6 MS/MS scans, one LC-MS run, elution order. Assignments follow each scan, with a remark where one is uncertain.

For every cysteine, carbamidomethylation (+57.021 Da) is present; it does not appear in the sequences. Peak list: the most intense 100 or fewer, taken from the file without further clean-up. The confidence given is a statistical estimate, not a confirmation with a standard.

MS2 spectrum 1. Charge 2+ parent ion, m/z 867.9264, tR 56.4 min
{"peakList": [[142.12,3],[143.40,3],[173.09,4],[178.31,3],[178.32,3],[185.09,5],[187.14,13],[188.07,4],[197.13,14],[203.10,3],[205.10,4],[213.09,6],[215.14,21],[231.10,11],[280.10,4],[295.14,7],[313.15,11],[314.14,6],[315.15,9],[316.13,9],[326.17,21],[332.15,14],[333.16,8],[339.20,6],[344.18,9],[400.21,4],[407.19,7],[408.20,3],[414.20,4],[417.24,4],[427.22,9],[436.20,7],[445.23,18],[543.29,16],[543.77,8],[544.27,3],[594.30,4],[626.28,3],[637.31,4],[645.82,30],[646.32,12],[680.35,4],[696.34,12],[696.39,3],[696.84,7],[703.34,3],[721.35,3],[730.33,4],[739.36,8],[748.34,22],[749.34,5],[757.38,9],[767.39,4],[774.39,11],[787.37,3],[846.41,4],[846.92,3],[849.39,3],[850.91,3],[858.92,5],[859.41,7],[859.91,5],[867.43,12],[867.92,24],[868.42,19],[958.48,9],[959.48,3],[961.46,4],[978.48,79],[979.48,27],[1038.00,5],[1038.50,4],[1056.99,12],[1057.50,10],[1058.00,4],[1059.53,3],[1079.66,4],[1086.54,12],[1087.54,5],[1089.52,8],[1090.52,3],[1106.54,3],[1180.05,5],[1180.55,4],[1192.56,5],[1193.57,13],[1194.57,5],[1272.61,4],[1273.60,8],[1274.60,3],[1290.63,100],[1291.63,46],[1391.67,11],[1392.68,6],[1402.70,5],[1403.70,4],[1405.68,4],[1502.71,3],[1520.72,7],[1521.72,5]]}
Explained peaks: y1 +W 205.10, y2 +Q 333.16, y4 +PI 543.29, y5 +H 680.35, y6 +S 767.39, y8 +PN 978.48, y9 +Q 1106.54, y10 +S 1193.57, y11 +P 1290.63, y11^2 645.82, y12 +T 1391.67, y12^2 696.34, y13 +E 1520.72, b2 +IT 215.14, b3 +E 344.18, b4 +T 445.23, b7 +PSQ 757.38, b11 1192.56, b13 +PI 1402.70, y2-H2O 315.15, y2-NH3 316.13, y8-NH3 961.46, y9-NH3 1089.52, y11-H2O 1272.61, y11-NH3 1273.60, y11-NH3^2 637.31, y13-H2O 1502.71, b2-H2O 197.13, b3-H2O 326.17, b4-H2O 427.22, b7-H2O 739.36, a2 187.14, a4 417.24, p-H2O^2 858.92, p-NH3^2 859.41, PS internal 185.09, TE-CO internal 203.10, TE-H2O internal 213.09, TE internal 231.10, PSQ-H2O internal 295.14, PSQ internal 313.15, TET-H2O internal 314.14, TET internal 332.15, PIQ internal 339.20, TPSQ internal 414.20, PNSH internal 436.20, y11^2 13C 646.32, y12^2 13C 696.84, p-NH3^2 13C 859.91, y8 13C 979.48, y9-NH3 13C 1090.52, y10 13C 1194.57, y11-NH3 13C 1274.60, y11 13C 1291.63, y12 13C 1392.68, b13 13C 1403.70, y13 13C 1521.72
Best hit: ITETPSQPNSHPIQW
Match confidence: 99%
Share of listed intensity explained: 73%; Source protein: Fibronectin (FN1, P02751); Organism: Homo sapiens; Precursor neutral mass: 1733.838 Da

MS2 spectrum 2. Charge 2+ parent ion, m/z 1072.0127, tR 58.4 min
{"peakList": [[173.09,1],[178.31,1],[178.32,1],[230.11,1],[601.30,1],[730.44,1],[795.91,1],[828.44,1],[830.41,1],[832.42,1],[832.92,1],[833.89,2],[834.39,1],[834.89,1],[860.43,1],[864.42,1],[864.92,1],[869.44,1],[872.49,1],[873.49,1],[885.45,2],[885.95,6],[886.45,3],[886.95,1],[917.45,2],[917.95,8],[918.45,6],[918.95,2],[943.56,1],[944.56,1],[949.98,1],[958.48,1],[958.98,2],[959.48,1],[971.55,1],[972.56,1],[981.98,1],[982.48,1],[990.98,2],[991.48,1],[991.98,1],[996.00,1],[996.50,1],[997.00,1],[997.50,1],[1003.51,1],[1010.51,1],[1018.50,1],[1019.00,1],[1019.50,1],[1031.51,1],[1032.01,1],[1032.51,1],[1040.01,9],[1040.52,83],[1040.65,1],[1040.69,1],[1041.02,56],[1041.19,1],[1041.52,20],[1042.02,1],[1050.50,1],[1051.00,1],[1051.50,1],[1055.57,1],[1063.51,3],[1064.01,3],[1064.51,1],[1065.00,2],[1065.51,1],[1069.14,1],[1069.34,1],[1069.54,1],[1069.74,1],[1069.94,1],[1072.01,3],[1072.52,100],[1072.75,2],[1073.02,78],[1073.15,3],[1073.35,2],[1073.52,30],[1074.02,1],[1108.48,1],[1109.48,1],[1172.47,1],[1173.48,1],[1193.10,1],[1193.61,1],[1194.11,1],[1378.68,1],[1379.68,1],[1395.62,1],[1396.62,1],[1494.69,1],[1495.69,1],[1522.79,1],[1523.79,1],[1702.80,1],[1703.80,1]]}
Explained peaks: y9 1172.47, b8 872.49, b9 +V 971.55, b16^2 917.45, y9-CH4SO 1108.48, a9 943.56, p-CH4SO^2 1040.01, p-NH3^2 1063.51, p^2 1072.01, b8 13C 873.49, a9 13C 944.56, b9 13C 972.56, p-NH3^2 13C 1064.01, p-NH3^2 13C2 1064.51, p-NH3^2 13C3 1065.00, y9-CH4SO 13C 1109.48, y9 13C 1173.48
Best hit: VTSETVVRVPM[+15.9949]MSREDQY
Match confidence: 30%
Alternatives: VTSETVVRVPMM[+15.9949]SREDQY - 30%; something else - 40%
Precursor neutral mass: 2142.011 Da

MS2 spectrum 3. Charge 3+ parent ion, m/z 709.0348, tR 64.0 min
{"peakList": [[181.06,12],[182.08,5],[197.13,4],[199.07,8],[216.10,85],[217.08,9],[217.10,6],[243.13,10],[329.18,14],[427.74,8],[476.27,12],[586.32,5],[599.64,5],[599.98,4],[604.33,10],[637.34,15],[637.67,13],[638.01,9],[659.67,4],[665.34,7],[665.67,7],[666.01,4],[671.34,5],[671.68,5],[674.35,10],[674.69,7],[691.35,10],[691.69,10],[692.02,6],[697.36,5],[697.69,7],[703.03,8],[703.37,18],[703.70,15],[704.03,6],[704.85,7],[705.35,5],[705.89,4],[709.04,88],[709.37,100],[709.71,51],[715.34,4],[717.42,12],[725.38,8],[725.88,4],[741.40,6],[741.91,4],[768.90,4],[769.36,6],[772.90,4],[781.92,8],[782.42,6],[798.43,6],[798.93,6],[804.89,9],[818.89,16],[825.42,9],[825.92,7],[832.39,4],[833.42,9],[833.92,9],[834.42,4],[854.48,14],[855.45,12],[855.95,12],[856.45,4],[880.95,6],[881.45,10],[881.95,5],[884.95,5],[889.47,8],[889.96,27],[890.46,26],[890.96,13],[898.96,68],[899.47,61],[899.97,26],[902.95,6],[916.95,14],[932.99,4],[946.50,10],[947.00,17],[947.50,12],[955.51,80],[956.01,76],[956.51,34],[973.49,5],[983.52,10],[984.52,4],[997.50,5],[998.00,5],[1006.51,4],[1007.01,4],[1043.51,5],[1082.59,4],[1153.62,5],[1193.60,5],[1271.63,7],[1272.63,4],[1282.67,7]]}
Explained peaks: y4 476.27, y5 +Q 604.33, y6 +L 717.42, y7 +H 854.48, y7^2 427.74, y8 +E 983.52, y9 +V 1082.59, y10 +A 1153.62, y11 +E 1282.67, y12^2 +K 705.89, y13^2 +A 741.40, y14^2 +N 798.43, y15^2 +N 855.45, y16^2 +S 898.96, y16^3 599.64, y17^2 +L 955.51, y17^3 637.34, b2 +SQ 216.10, b3 +L 329.18, b7 715.34, b10 +KEA 1043.51, b12 +VE 1271.63, b13^2 +H 704.85, b15^2 +LQ 825.42, b16^2 +K 889.47, b17^2 +S 932.99, b18^2 +E 997.50, y2-H2O 243.13, y5-H2O 586.32, y16-H2O^2 889.96, y17-H2O^2 946.50, y17-NH3^2 947.00, b2-NH3 199.07, b16-NH3^2 880.95, p-H2O^3 703.03, p-NH3^3 703.37, p^3 709.04, SE internal 217.08, b2 13C 217.10, y16^3 13C 599.98, y17^3 13C 637.67, y17^3 13C2 638.01, p-NH3^3 13C 703.70, p-NH3^3 13C2 704.03, b13^2 13C 705.35, p^3 13C 709.37, p^3 13C2 709.71, y13^2 13C 741.91, y14^2 13C 798.93, b15^2 13C 825.92, y15^2 13C 855.95, y15^2 13C2 856.45, b16-NH3^2 13C 881.45, b16-NH3^2 13C2 881.95, y16-H2O^2 13C 890.46, y16-H2O^2 13C2 890.96, y16^2 13C 899.47, y16^2 13C2 899.97, y17-NH3^2 13C 947.50, y17^2 13C 956.01, y17^2 13C2 956.51, y8 13C 984.52, b18^2 13C 998.00, b12 13C 1272.63
Best hit: SQLSNNAKEAVEHLQKSEL
Match confidence: 99%
Share of listed intensity explained: 83%; Source protein: Apolipoprotein A-IV (APOA4, P06727); Organism: Homo sapiens; Precursor neutral mass: 2124.083 Da

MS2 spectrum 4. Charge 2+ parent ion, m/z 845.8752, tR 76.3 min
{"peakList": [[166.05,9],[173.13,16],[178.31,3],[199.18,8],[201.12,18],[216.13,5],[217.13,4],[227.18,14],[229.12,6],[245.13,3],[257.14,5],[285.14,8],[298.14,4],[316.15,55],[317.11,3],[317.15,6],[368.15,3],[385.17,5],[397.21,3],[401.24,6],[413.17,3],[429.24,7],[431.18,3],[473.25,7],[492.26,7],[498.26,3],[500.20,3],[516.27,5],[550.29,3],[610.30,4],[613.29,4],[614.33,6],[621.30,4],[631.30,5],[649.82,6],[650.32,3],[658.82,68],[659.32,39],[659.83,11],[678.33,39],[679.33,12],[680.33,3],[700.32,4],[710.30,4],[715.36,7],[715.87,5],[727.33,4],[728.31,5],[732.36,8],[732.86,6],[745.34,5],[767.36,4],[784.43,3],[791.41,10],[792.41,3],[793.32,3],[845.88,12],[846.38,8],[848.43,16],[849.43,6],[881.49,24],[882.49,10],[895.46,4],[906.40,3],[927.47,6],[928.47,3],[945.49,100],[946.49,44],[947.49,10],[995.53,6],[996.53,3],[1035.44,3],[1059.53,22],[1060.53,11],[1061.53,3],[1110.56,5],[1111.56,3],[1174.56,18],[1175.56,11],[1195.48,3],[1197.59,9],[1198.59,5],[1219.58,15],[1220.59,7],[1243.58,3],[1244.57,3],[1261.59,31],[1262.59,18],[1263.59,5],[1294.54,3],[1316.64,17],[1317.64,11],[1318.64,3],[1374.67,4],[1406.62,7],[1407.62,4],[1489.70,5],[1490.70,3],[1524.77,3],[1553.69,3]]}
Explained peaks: y3 +SKY 397.21, y11 1406.62, y12 +F 1553.69, b2 +HF 285.14, b6 793.32, b7 +L 906.40, b8 +E 1035.44, b9 +C 1195.48, b10 +V 1294.54, a2 257.14, p^2 845.88, p^2 13C 846.38, y11 13C 1407.62
Best hit: HFTDEYLECVSKY
Match confidence: 90%
Share of listed intensity explained: 7%; Source protein: Glypican-4 (GPC4, O75487); Organism: Homo sapiens; Precursor neutral mass: 1689.736 Da

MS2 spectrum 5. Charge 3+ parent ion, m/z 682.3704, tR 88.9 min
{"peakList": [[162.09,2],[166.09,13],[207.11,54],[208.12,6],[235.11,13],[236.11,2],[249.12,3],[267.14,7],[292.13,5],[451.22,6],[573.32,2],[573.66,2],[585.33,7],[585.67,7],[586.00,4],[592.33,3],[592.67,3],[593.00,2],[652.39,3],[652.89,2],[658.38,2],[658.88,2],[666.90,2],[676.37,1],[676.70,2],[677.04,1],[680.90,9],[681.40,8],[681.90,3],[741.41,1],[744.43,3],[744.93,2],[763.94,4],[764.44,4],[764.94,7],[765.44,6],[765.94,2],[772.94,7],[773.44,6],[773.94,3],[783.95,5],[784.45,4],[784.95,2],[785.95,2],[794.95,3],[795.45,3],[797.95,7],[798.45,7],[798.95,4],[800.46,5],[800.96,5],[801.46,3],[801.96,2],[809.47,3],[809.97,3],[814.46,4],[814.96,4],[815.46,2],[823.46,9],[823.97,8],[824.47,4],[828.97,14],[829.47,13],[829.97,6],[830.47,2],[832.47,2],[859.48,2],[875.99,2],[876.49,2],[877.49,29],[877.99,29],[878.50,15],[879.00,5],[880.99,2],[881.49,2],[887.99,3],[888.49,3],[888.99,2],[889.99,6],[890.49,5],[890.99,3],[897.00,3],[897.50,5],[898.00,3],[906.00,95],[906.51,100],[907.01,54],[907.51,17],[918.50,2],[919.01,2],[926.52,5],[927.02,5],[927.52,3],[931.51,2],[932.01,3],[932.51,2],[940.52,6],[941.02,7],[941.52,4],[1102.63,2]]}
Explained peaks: y1 +F 166.09, y2 +T 267.14, y4 +PS 451.22, y10 1102.63, y12^2 +GR 658.38, y14^2 +NV 764.94, y15^2 +A 800.46, y16^2 +G 828.97, y17^2 +P 877.49, y17^3 585.33, y18^2 +G 906.00, b2 +SF 235.11, b3 +G 292.13, b15^2 741.41, b16^2 +I 797.95, b18^2 +PS 889.99, b19^2 +T 940.52, y2-H2O 249.12, y18-H2O^2 897.00, y18-NH3^2 897.50, b18-H2O^2 880.99, b19-H2O^2 931.51, a2 207.11, p-H2O^3 676.37, a2 13C 208.12, b2 13C 236.11, y17^3 13C 585.67, y17^3 13C2 586.00, y12^2 13C 658.88, p-H2O^3 13C 676.70, p-H2O^3 13C2 677.04, y14^2 13C 765.44, y14^2 13C2 765.94, b16^2 13C 798.45, b16^2 13C2 798.95, y15^2 13C 800.96, y15^2 13C2 801.46, y15^2 13C3 801.96, y16^2 13C 829.47, y16^2 13C2 829.97, y16^2 13C3 830.47, y17^2 13C 877.99, y17^2 13C2 878.50, y17^2 13C3 879.00, b18-H2O^2 13C 881.49, b18^2 13C 890.49, b18^2 13C2 890.99, y18-NH3^2 13C 898.00, y18^2 13C 906.51, y18^2 13C2 907.01, y18^2 13C3 907.51, b19-H2O^2 13C 932.01, b19-H2O^2 13C2 932.51, b19^2 13C 941.02, b19^2 13C2 941.52
Best hit: SFGPGANVGRPARTLIPSTF
Match confidence: 99%
Share of listed intensity explained: 80%; Source protein: Collagen alpha-1(XV) chain (COL15A1, P39059); Organism: Homo sapiens; Precursor neutral mass: 2044.089 Da

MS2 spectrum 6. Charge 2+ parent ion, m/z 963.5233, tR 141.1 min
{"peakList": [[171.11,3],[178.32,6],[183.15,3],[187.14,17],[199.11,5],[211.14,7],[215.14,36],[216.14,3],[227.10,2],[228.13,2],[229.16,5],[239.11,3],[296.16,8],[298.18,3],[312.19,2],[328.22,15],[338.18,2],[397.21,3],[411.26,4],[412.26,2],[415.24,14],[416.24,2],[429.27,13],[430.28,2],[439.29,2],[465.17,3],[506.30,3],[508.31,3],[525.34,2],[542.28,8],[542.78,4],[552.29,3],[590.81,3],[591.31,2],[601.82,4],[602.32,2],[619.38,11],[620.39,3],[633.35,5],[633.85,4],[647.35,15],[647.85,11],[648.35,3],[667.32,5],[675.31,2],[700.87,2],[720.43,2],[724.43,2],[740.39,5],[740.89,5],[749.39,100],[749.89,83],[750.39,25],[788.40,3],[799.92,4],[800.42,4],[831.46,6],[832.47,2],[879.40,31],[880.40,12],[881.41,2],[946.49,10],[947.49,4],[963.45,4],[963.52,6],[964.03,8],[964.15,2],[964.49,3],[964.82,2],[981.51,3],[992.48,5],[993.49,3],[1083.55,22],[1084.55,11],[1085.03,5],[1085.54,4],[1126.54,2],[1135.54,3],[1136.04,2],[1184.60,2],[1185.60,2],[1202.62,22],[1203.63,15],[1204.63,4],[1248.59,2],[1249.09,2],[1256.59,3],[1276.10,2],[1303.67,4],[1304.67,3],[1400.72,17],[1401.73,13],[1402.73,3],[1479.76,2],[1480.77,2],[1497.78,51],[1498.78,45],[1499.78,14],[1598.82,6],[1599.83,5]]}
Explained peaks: y3 +PLW 415.24, y4 +H 552.29, y5 +D 667.32, y7 +PD 879.40, y8 +I 992.48, y10 +PI 1202.62, y10^2 601.82, y11 +T 1303.67, y12 +P 1400.72, y12^2 700.87, y13 +P 1497.78, y13^2 749.39, y14 +T 1598.82, y14^2 799.92, b2 +TI 215.14, b3 +I 328.22, b4 +T 429.27, b7 +PPT 724.43, y10-H2O 1184.60, y13-H2O 1479.76, y13-H2O^2 740.39, b4-H2O 411.26, b5-H2O 508.31, a2 187.14, p^2 963.52, TP-CO internal 171.11, PI-CO internal 183.15, TP internal 199.11, PI internal 211.14, TPP internal 296.16, ITP internal 312.19, TPPT internal 397.21, PDDH internal 465.17, PPTPI internal 506.30, PPTPII internal 619.38, PDDHPL internal 675.31, b2 13C 216.14, y3 13C 416.24, b4 13C 430.28, y10^2 13C 602.32, PPTPII internal 13C 620.39, y13-H2O^2 13C 740.89, y13^2 13C 749.89, y13^2 13C2 750.39, y14^2 13C 800.42, y7 13C 880.40, y7 13C2 881.41, p^2 13C 964.03, y8 13C 993.49, y10-H2O 13C 1185.60, y10 13C 1203.63, y10 13C2 1204.63, y11 13C 1304.67, y12 13C 1401.73, y12 13C2 1402.73, y13-H2O 13C 1480.77, y13 13C 1498.78, y13 13C2 1499.78, y14 13C 1599.83
Best hit: TIITPPTPIIPDDHPLW
Match confidence: 99%
Share of listed intensity explained: 79%; Source protein: Glycine amidinotransferase, mitochondrial (GATM, P50440); Organism: Homo sapiens; Precursor neutral mass: 1925.032 Da

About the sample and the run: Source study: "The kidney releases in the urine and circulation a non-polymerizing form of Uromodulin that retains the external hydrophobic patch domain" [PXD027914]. The sample was obtained from Homo sapiens. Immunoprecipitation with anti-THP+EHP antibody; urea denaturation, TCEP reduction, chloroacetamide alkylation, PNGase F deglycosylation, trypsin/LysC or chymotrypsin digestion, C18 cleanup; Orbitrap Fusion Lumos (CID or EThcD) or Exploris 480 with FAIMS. The sample: method: Orbitrap Fusion Lumos, chymotrypsin digest, EThcD. The proteins underwent chymotrypsin digestion. Method used for fragmentation: HCD.